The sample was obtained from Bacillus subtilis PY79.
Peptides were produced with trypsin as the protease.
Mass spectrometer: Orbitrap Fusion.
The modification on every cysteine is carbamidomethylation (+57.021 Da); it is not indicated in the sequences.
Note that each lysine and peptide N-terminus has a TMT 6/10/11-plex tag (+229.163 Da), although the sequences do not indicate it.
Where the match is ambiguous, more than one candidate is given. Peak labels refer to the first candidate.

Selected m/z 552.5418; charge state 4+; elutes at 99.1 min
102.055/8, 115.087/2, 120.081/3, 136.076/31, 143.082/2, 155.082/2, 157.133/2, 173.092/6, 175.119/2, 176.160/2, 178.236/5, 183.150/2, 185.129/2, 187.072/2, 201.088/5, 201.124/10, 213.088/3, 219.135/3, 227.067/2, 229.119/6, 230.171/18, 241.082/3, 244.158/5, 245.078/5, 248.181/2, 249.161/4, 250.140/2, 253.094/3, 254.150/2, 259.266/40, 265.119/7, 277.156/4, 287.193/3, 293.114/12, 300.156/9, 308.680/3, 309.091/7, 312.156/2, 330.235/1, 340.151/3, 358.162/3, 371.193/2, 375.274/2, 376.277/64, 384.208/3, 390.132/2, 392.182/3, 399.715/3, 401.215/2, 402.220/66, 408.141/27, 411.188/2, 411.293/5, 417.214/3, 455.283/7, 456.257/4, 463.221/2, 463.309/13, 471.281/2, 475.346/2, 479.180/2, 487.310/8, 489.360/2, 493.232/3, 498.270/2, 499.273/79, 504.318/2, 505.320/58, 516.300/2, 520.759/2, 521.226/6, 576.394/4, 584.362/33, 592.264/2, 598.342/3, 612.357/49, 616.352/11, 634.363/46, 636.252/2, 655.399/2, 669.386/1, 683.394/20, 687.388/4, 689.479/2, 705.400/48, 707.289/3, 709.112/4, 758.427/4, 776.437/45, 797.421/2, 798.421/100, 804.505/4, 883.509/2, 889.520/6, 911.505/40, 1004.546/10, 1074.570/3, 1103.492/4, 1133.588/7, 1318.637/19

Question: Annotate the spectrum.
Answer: 798.42 (b6) | 499.27 (b3) | 402.22 (b2) | 376.28 (y1) | 505.32 (y2) | 612.36 (b4) | 705.40 (y4) | 634.36 (y3) | 776.44 (y5) | 911.51 (b7) | 584.36 (a4) | 136.08 (imm. Y) | 408.14 (internal-YED) | 683.39 (b5) | 1318.64 (b10) | 230.17 (cleaved tag) | 293.11 (internal-YE) | 616.35 (y3-H2O) | 1004.55 (y7) | 201.12 (internal-DL-CO) | 300.16 (internal-IAD) | 487.31 (y2-H2O) | 102.06 (imm. E) | 265.12 (internal-YE-CO) | 1133.59 (y8) | 521.23 (internal-DLYE) | 889.52 (y6) | 229.12 (internal-DL) | 173.09 (internal-AE-CO) | 201.09 (internal-AE) | 244.16 (y2-H2O^2) | 245.08 (internal-ED) | 249.16 (internal-LY-CO) | 687.39 (y4-H2O) | 277.16 (internal-LY) | 758.43 (y5-H2O) | 392.18 (internal-DLY) | 358.16 (internal-EDI) | 1074.57 (b8) | 213.09 (internal-DP) | 384.21 (b2-H2O) | 287.19 (b1) | 340.15 (internal-EDI-H2O) | 308.68 (y3-H2O^2) | 143.08 (internal-AA) | 115.09 (internal-AA-CO) | 471.28 (a3) | 227.07 (internal-ED-H2O) | 187.07 (internal-AD) | 185.13 (internal-IA) | 390.13 (internal-YED-H2O) | 655.40 (a5) | 371.19 (internal-DIAA) | 463.22 (internal-ADLY) | 157.13 (internal-IA-CO) | 883.51 (a7)

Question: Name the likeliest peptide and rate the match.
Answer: GDPIADLYEDIAAEEK - 0.99

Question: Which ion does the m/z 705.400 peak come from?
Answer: m/z 705.400 is labelled y4, which refers to the last 4 residues (AEEK), charge 1+.